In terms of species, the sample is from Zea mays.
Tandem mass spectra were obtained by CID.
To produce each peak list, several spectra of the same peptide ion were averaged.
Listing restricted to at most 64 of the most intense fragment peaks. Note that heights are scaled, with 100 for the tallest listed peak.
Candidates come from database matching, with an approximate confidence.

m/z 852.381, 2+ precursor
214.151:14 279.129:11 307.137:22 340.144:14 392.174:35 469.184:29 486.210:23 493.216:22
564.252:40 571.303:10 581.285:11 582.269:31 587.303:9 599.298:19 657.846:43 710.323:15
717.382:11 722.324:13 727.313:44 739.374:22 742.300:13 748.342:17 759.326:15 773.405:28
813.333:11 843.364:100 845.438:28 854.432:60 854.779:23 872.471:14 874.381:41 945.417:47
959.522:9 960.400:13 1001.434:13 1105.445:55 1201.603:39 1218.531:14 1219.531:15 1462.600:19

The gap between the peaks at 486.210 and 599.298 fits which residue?
A residue mass of 113.084, that of leucine or isoleucine (L/I), matches the observed gap of 113.088.

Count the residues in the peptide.
The peptide has 13 residues.

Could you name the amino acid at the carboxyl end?
Lysine, written K.

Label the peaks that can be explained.
843.36 = precursor-H2O++, 1105.45 = y8, 945.42 = y7, 727.31 = y5, 874.38 = y6, 564.25 = y4, 582.27 = b5-NH3, 469.18 = b4-NH3, 486.21 = b4, 307.14 = y2, 493.22 = y3, 599.30 = b5, 1462.60 = y11, 1219.53 = y9 M+1, 759.33 = b6, 1218.53 = y9, 214.15 = a2, 340.14 = b3-NH3, 742.30 = b6-NH3, 960.40 = b8-NH3, 813.33 = b7-NH3, 581.29 = b5-H2O, 571.30 = a5

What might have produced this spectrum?
#1 QIDELC[Carbamidomethyl]AFYAWC[Carbamidomethyl]K | 99%

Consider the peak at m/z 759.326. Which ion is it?
Peak at m/z 759.326, assigned b6: the first 6 residues (QIDELC), charge 1+.